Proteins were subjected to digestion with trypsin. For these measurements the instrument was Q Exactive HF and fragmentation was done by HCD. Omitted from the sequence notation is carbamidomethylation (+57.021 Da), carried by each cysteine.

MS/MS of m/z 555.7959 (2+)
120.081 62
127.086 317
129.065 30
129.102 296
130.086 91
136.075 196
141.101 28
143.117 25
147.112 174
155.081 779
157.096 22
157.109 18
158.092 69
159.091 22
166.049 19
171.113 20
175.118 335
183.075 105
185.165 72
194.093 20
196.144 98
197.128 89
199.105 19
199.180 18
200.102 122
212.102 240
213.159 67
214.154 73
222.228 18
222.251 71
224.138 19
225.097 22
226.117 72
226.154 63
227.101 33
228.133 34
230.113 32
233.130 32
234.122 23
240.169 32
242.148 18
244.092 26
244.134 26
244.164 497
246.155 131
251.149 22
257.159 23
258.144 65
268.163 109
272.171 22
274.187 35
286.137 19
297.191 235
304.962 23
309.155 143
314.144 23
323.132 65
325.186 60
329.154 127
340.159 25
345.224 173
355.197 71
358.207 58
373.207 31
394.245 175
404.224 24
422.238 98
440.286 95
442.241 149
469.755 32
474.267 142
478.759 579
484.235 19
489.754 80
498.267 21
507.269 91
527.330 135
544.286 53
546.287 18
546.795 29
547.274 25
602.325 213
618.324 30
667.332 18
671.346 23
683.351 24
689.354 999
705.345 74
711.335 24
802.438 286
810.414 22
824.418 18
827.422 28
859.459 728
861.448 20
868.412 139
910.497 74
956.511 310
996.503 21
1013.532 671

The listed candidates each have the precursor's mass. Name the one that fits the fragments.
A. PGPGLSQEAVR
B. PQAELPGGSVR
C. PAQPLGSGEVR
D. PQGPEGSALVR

Answer: A (PGPGLSQEAVR). A count of matched b and y ions gives 15 for A, 5 for B, 5 for C and 5 for D.

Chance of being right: 99%
Annotated peaks: [(127.086, "a2"), (143.117, "internal GL-CO"), (155.081, "b2"), (157.109, "y1-H2O"), (158.092, "y1-NH3"), (171.113, "internal GL"), (175.118, "y1"), (212.102, "internal GPG"), (224.138, "a3"), (234.122, "b3-H2O"), (257.159, "y2-NH3"), (258.144, "internal GLS"), (268.163, "internal PGL"), (274.187, "y2"), (309.155, "b4"), (325.186, "internal GPGL"), (345.224, "y3"), (355.197, "internal PGLS"), (394.245, "a5"), (404.224, "b5-H2O"), (422.238, "b5"), (469.755, "y9-H2O^2"), (474.267, "y4"), (478.759, "y9^2"), (498.267, "y10-H2O^2"), (507.269, "y10^2"), (546.795, "parent-H2O^2"), (602.325, "y5"), (671.346, "y6-H2O"), (689.354, "y6"), (802.438, "y7"), (859.459, "y8"), (956.511, "y9"), (996.503, "y10-NH3"), (1013.532, "y10")]